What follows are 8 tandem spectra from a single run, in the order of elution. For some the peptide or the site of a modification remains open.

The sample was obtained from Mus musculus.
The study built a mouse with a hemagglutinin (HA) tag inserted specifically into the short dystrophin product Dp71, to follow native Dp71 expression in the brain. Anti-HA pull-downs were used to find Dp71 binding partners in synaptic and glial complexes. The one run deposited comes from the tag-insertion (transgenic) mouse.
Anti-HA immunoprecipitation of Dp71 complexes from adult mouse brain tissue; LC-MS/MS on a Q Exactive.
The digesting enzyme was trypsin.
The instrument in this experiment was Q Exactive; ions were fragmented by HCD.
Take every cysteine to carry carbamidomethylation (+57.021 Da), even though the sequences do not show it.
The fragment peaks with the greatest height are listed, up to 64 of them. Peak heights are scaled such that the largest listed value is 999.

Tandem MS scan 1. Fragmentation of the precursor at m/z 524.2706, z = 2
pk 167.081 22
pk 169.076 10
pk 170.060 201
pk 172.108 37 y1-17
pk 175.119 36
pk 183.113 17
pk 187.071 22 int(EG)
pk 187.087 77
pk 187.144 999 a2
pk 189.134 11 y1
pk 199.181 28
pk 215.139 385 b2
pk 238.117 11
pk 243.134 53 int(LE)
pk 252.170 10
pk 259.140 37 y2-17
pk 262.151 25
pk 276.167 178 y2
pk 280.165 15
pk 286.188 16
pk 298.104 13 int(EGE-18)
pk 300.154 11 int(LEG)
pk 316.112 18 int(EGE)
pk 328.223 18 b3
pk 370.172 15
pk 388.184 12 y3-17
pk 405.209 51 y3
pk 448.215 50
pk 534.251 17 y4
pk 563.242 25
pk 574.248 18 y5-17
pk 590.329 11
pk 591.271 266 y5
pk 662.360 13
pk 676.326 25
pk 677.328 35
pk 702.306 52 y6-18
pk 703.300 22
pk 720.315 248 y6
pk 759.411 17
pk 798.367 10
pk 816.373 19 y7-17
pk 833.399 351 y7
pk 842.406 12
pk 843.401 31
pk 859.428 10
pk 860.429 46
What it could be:
- TLLEGEESR[Methyl]: fairly confident, 85%
Calculated monoisotopic mass: 1046.5244 Da | Cleavages seen: 7 of 8 | Protein: Keratin, type II cytoskeletal 1 (KRT1, P04264) | Organism: Homo sapiens

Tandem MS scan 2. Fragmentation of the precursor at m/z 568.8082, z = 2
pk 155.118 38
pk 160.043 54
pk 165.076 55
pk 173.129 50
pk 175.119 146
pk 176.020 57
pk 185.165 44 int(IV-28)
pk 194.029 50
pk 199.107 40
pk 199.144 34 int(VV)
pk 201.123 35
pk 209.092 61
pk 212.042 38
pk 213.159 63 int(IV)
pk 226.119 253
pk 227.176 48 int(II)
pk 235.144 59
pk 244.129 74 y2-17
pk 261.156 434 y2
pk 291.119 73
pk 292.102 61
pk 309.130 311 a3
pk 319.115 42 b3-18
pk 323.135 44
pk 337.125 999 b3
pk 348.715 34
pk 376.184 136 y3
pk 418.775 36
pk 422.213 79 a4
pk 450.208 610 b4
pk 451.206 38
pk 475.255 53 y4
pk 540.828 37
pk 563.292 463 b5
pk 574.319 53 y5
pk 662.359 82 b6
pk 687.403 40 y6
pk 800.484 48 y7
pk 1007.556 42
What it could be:
- [Formyl]-NGHIIVVDNK: fairly confident, 85%
Calculated monoisotopic mass: 1135.5986 Da | Cleavages seen: 6 of 9

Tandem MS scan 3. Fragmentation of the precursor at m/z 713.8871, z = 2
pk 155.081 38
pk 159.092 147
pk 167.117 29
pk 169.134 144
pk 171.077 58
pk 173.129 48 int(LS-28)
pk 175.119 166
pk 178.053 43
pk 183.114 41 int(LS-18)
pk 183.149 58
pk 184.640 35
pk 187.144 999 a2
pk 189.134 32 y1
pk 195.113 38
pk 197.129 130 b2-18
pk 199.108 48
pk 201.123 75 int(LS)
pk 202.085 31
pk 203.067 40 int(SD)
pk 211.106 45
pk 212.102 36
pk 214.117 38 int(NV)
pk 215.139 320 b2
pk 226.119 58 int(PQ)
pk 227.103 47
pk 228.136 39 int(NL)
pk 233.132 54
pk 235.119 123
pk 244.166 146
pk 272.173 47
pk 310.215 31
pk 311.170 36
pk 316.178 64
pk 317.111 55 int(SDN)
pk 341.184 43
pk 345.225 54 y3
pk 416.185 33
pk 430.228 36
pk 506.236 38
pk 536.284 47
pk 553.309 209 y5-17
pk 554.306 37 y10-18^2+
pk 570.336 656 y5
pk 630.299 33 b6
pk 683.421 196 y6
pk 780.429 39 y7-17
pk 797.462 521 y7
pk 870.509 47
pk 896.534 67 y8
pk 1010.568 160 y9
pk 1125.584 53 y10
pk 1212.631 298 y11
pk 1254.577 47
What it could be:
- TLSDNVNLPQGVR[Methyl]: leaning, 80%

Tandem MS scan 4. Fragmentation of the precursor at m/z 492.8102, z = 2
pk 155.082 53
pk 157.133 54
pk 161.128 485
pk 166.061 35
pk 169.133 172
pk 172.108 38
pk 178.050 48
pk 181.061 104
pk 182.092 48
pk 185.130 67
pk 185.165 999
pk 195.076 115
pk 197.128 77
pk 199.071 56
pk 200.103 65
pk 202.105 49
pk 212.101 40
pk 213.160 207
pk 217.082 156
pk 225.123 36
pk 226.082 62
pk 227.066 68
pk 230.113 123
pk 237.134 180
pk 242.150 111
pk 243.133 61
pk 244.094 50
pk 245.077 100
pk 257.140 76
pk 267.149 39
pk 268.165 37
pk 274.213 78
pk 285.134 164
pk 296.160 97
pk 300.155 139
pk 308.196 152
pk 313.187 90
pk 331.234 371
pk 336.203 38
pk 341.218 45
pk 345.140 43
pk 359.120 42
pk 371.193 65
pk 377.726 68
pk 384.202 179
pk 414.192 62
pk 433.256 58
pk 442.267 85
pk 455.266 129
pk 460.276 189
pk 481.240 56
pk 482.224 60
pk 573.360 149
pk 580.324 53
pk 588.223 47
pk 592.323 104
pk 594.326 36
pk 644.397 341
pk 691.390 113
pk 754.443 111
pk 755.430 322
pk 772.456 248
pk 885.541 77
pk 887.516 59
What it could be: unidentified

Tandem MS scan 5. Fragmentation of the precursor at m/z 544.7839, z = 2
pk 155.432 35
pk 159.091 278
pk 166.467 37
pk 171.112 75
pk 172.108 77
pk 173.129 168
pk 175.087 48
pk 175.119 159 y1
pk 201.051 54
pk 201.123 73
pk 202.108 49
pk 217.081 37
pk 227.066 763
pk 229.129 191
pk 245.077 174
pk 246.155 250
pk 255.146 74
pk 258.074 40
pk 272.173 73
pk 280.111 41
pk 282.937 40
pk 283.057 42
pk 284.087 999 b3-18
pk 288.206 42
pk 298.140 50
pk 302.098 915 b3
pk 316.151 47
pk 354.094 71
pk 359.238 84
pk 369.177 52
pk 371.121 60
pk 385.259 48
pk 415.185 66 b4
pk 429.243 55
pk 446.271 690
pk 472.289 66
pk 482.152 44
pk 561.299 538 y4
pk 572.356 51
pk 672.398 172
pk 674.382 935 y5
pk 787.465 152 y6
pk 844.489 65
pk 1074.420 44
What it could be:
- EGDLLTK[Formyl]ER: tentative, 55%
- EGDLLT[Formyl]KER: doubtful, 35%

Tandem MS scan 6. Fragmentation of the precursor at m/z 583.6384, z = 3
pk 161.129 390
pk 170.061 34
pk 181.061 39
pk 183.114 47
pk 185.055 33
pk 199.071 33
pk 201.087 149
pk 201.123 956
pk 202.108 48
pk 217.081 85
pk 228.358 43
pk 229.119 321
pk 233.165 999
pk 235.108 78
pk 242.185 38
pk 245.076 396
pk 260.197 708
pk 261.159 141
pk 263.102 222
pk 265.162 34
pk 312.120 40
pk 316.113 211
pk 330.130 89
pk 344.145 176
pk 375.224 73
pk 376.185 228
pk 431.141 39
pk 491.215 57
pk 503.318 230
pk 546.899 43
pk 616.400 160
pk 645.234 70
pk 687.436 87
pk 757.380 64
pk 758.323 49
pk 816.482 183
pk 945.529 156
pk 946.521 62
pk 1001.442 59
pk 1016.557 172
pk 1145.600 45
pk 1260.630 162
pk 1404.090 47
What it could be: no reliable match

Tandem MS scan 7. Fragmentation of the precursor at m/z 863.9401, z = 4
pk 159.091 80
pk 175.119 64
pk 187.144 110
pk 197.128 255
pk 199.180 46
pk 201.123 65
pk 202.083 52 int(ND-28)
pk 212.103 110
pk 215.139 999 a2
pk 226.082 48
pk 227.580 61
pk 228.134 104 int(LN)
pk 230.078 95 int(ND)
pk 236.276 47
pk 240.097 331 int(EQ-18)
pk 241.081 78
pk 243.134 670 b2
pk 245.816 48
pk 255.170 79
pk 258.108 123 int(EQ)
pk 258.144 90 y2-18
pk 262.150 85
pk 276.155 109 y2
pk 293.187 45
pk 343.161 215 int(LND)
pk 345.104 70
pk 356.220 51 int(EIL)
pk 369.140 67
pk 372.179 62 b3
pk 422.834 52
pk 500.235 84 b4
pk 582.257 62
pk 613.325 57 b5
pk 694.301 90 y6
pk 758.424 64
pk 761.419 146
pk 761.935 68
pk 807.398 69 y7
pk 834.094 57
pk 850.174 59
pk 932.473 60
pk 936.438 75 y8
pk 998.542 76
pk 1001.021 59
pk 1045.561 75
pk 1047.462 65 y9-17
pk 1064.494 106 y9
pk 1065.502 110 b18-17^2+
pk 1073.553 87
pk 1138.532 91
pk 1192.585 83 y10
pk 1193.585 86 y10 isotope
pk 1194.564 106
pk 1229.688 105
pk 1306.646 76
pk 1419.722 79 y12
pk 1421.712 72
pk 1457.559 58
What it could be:
- LEEQLNDLTELHQNEILNLKQELASMEEK as its M+1 isotope: leaning, 80%

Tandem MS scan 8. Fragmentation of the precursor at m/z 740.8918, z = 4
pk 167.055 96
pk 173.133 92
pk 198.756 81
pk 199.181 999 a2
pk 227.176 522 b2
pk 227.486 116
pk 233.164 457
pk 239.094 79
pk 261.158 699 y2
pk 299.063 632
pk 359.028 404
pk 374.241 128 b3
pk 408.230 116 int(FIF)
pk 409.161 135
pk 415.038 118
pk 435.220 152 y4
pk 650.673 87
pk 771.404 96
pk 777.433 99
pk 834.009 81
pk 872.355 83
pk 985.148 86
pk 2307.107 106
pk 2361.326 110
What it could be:
- LLFIFLLGHDIDFGHM[Oxidation]EAVNLLSSNK as its M+1 isotope: tentative, 55%